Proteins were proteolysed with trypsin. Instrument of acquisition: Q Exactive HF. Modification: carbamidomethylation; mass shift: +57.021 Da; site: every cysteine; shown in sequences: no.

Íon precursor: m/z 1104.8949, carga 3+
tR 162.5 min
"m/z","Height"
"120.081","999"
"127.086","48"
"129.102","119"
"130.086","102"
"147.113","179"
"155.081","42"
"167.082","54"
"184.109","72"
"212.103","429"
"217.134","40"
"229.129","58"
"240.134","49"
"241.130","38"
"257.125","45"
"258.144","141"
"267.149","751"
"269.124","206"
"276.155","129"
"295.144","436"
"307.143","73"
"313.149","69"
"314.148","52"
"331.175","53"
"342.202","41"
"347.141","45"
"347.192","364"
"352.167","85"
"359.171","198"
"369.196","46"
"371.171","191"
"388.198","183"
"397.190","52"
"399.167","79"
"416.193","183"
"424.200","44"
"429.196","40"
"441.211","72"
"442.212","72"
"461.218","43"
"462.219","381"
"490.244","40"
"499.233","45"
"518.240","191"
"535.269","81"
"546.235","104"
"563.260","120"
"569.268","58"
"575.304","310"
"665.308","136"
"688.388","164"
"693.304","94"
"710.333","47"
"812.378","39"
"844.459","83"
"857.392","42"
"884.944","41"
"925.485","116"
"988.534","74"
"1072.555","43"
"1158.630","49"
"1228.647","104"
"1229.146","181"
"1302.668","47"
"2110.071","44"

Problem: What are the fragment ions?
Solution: 147.113 y1, 276.155 y2, 347.192 y3, 462.219 y4, 575.304 y5, 688.388 y6, 988.534 y10, 1158.630 y12, 844.459 y16++, 1228.647 y23++, 295.144 b2, 442.212 b3, 499.233 b4, 710.333 b6, 857.392 b7, 129.102 y1-H2O, 130.086 y1-NH3, 258.144 y2-H2O, 424.200 b3-H2O, 693.304 b6-NH3, 267.149 a2, 127.086 internal GP-CO, 155.081 internal GP, 184.109 internal PN-CO, 212.103 internal PN, 229.129 internal QQ-CO, 257.125 internal QQ, 269.124 internal GPN, 313.149 internal PSQ, 342.202 internal IID, 352.167 internal FFG, 359.171 internal PNF, 416.193 internal FGPN, 429.196 internal IDAE, 441.211 internal PSQQ, 569.268 internal PSQQQ, 120.081 imm F, 1229.146 y23++ isotope

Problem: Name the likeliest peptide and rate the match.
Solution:
* FFFGPNFPSQQQSIRPFEGLGSGVIIDAEK: confident, 99%

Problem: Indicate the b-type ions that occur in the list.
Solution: b2, b3, b4, b6 and b7.

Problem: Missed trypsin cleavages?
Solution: None were missed.

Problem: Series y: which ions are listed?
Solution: y1, y2, y3, y4, y5, y6, y10, y12, y16 and y23.